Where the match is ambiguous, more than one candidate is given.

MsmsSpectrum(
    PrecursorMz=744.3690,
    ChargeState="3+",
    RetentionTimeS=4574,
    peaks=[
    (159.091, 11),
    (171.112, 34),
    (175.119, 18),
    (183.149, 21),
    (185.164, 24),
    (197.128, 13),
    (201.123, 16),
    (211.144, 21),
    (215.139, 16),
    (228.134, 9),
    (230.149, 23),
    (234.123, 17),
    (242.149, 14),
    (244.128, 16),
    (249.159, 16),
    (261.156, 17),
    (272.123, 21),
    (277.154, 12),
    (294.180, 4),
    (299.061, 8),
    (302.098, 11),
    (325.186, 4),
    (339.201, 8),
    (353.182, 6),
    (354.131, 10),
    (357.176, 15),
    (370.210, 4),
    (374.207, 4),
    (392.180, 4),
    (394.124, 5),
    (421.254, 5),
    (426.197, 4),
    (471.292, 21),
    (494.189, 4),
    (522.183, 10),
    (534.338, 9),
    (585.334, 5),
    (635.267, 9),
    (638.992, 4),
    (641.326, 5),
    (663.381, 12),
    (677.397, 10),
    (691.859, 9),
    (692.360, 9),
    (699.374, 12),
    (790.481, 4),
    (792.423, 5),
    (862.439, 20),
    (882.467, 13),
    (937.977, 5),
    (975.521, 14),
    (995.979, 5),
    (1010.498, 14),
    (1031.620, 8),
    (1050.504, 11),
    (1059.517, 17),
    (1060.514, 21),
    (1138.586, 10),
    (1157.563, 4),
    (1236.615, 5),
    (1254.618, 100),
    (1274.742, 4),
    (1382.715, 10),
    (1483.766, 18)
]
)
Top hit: LGADDYITKPFSMEELVFR, fairly high
Intensity explained: 42%
Order taken from the database: D5-Y6, S12-M13, V17-F18
Peak identities: 171.112 b2, 175.119 y1, 242.149 b3, 302.098 ADD internal, 357.176 b4, 392.180 DYI internal, 394.124 DDY internal, 421.254 y3, 534.338 y4, 635.267 b6, 663.381 y5, 691.859 y11++, 692.360 y11++ M+1, 792.423 y6, 937.977 y15++, 1010.498 y8, 1050.504 y18-H2O++, 1059.517 y18++, 1157.563 y9, 1236.615 y10-H2O, 1254.618 y10, 1382.715 y11, 1483.766 y12

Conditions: Digestion protease: trypsin. Instrument: Q Exactive HF.